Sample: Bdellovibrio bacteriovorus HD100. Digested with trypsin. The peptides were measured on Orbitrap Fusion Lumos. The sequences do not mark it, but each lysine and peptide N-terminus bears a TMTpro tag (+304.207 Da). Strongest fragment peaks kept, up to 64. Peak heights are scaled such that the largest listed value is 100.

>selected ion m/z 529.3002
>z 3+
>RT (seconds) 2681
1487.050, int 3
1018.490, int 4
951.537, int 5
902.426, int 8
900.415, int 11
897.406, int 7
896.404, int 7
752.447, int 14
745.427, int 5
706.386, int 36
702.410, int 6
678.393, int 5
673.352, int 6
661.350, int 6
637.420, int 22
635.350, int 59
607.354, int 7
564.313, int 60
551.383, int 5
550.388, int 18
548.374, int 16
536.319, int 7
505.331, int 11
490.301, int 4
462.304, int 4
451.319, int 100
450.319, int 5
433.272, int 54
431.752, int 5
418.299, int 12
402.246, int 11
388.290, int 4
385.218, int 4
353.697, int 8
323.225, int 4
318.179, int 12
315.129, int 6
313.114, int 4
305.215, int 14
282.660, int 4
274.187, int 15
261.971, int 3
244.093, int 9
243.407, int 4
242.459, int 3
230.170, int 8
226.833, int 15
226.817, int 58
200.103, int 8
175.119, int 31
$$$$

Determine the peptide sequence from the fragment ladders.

The precursor, m/z 529.3002 with charge state 3+, has neutral mass 1584.879 Da.

y series | from C-terminus | start H2O + H+ (19.018):
y1 451.319: +432.301 = K(+304.21)
y2 550.388: +99.069 = V
y3 637.420: +87.032 = S
y4 752.447: +115.027 = D
y6 951.537: +199.090 = a gap, perhaps A + Q
Between the last y ion and the whole peptide (MH+): 634.35 = a gap, left open

For the b series, read from the N-terminus and start from a proton (1.007):
b1 433.272: +432.265 = Q with the terminal +304.21
b2 564.313: +131.041 = M
b3 635.350: +71.037 = A
b4 706.386: +71.036 = A

Joining the ladders at b 706.386 and y 752.447: 128.06 = Q

QMAAQDSVK is the matched peptide, and its calculated mass is 1584.879 Da.

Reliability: high, 99%
Fragment ions:
m/z 451.319: y1
m/z 564.313: b2
m/z 635.350: b3
m/z 433.272: b1
m/z 706.386: b4
m/z 637.420: y3
m/z 550.388: y2
m/z 752.447: y4
m/z 305.215: whole tag
m/z 244.093: int(QD)
m/z 200.103: int(AQ)
m/z 607.354: a3
m/z 536.319: a2
m/z 315.129: int(AQD)
m/z 431.752: y5-18(2+)
m/z 678.393: a4
m/z 951.537: y6
m/z 1018.490: b7-18